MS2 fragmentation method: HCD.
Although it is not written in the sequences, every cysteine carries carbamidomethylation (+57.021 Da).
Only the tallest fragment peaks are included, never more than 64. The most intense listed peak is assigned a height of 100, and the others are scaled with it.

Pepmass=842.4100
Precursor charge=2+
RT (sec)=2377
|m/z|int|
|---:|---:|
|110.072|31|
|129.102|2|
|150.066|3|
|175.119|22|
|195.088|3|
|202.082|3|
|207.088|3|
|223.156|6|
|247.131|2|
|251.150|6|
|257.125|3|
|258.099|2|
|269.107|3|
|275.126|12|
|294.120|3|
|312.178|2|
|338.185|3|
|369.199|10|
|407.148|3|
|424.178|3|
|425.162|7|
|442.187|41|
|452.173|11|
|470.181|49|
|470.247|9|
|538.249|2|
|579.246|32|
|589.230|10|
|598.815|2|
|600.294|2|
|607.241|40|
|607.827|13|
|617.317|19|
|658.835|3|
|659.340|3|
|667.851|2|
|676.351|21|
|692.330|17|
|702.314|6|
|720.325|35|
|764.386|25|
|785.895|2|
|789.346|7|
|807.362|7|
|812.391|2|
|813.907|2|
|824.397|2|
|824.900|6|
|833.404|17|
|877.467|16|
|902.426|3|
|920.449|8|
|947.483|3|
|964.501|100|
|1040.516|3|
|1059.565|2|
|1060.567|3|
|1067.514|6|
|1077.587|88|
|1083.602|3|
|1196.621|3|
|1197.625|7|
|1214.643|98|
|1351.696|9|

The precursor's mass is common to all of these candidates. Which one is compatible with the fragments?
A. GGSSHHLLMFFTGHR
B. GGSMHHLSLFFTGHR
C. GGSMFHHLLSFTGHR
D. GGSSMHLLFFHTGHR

Candidate B, GGSMHHLSLFFTGHR. Number of matched b and y ions: 10 for A, 21 for B, 10 for C and 6 for D.

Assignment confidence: secure, 99%
Matched peaks: 175.119: y1 +R | 312.178: y2 +H | 369.199: y3 +G | 470.247: y4 +T | 617.317: y5 +F | 764.386: y6 +F | 877.467: y7 +L | 964.501: y8 +S | 1077.587: y9 +L | 1214.643: y10 +H | 607.827: y10++ | 1351.696: y11 +H | 676.351: y11++ | 813.907: y14++ +GSM | 202.082: b3 +GGS | 470.181: b5 +MH | 607.241: b6 +H | 720.325: b7 +L | 807.362: b8 +S | 920.449: b9 +L | 1067.514: b10 +F | 600.294: y5-NH3 | 947.483: y8-NH3 | 1059.565: y9-H2O | 1060.567: y9-NH3 | 1197.625: y10-NH3 | 598.815: y10-H2O++ | 452.173: b5-H2O | 589.230: b6-H2O | 702.314: b7-H2O | 789.346: b8-H2O | 902.426: b9-H2O | 442.187: a5 | 579.246: a6 | 692.330: a7 | 833.404: parent-H2O++ | 195.088: int GH | 223.156: int HL-CO | 247.131: int HH-CO | 251.150: int HL | 269.107: int MH | 275.126: int HH | 338.185: int HLS | 110.072: H immonium